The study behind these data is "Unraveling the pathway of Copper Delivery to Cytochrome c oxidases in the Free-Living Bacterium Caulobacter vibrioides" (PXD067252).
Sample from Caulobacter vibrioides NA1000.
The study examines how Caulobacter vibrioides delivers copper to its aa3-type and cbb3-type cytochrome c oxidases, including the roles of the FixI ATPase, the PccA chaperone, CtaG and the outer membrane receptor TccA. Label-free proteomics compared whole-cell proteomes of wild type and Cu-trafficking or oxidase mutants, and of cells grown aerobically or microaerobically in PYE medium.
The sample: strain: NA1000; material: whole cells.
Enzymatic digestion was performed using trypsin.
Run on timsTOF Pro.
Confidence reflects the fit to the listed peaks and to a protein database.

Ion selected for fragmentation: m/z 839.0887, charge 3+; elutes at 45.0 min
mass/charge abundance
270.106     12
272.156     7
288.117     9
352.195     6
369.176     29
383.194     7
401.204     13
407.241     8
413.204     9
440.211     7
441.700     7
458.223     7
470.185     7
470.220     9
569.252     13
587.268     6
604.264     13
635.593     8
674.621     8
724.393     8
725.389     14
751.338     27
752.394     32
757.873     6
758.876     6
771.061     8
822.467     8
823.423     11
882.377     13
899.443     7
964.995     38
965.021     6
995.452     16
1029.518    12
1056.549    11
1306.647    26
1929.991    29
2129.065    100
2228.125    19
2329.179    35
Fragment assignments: 604.264 (y5), 751.338 (y6 +F), 882.377 (y7 +M), 995.452 (y8 +I), 757.873 (y13(2+)), 964.995 (y17(2+)), 1029.518 (y18(2+) +E), 2129.065 (y19 +A), 2228.125 (y20 +V), 2329.179 (y21 +T), 288.117 (b3 +DAT), 458.223 (b5 +VA), 587.268 (b6 +E), 1306.647 (b13), 899.443 (y16-18(2+)), 270.106 (b3-18), 369.176 (b4-18), 440.211 (b5-18), 569.252 (b6-18), 352.195 (int. TIH), 401.204 (int. TVAE)
Candidates:
1. DATVAELSTIHAPTLIMFGQEDR (0.99)
Modified residues: none | Chemical formula: C109H175N29O37S | Theoretical neutral mass: 2514.2424 Da | Bonds covered: 11 of 22 | Protein: Alpha/beta hydrolase family protein (CCNA_03841, A0A0H3CCM8) | Residues: 246-268 | Order taken from the database: D1-A2, L7-I10, H11-P13, T14-L15, G19-R23